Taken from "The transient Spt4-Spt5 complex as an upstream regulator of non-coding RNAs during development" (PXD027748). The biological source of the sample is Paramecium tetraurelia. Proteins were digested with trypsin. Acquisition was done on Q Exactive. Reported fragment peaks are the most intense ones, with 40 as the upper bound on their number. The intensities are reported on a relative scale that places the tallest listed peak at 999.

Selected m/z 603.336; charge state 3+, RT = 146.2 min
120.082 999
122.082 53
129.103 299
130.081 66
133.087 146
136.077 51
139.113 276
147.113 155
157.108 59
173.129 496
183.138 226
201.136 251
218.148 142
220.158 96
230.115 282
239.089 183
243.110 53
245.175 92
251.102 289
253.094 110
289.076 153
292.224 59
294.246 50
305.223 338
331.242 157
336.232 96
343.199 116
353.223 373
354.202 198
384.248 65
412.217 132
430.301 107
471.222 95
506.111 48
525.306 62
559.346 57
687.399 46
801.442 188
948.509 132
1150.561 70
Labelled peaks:
147.113	y1 +K
218.148	y2 +A
430.301	y4 +VL
559.346	y5 +E
687.399	y6 +Q
801.442	y7 +N
948.509	y8 +F
129.103	y1-H2O
412.217	b4-H2O
525.306	b5-H2O
173.129	a2
343.199	int(ITQ)
120.082	immonium F
Sequence: SITQLLGFFNQEVLAK
How sure: 90%
Modified residues: none | Elemental formula: C84H134N20O24 | Theoretical neutral mass: 1806.9880 Da | Cleavages seen: 7 of 15 | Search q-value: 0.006 | Protein's organism: Paramecium tetraurelia